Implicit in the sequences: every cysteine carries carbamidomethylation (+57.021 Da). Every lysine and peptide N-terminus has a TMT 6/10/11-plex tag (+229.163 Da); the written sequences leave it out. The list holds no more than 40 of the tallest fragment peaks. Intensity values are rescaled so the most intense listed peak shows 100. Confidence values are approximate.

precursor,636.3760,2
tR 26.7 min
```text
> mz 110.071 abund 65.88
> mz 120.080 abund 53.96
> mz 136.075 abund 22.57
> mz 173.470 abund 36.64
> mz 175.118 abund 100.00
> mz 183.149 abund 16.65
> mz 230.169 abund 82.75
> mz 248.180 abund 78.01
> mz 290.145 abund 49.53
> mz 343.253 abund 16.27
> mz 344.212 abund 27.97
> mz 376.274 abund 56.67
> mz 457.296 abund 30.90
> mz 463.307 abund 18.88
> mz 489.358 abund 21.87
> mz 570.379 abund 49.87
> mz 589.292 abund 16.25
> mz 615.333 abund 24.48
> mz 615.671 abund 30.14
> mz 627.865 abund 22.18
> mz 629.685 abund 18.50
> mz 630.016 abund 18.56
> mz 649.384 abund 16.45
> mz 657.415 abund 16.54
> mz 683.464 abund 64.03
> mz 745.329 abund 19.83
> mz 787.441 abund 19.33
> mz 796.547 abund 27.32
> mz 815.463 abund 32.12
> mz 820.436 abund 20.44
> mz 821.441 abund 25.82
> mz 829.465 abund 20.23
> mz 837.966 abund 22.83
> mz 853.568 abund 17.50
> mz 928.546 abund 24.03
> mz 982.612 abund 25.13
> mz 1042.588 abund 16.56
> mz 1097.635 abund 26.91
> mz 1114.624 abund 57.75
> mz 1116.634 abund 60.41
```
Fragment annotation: y1 +R (175.118); y2 +D (290.145); y5 +LGE (589.292); y7 +LL (815.463); y8 +L (928.546); b1 +N (344.212); b2 +L (457.296); b3 +L (570.379); b4 +L (683.464); b5 +L (796.547); b6 +G (853.568); b7 +E (982.612); b8 +D (1097.635); p-NH3++ (627.865); whole tag (230.169)
Peptide: NLLLLGEDR
ID confidence: confident
Elemental formula: C53[13C]4H99N14[15N]O17 | Calculated monoisotopic mass: 1270.7448 Da | Mass error: -5.8 ppm | Explained intensity: 43% | Bonds covered: 8 of 8 | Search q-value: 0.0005 | Taxon: Chaetomium thermophilum | Measured neutral mass: 1270.737 Da

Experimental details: The sample analysed here came from Thermochaetoides thermophila. Experimental condition: strain: CGMCC 3.17990; material: mycelium; medium: CCM medium; time: 3 days growth; temperature: 30, 50 and 55 °C mixed in one TMT set; fraction: 5. enzyme=trypsin. Tandem mass spectra were obtained on Q Exactive Plus by means of HCD fragmentation.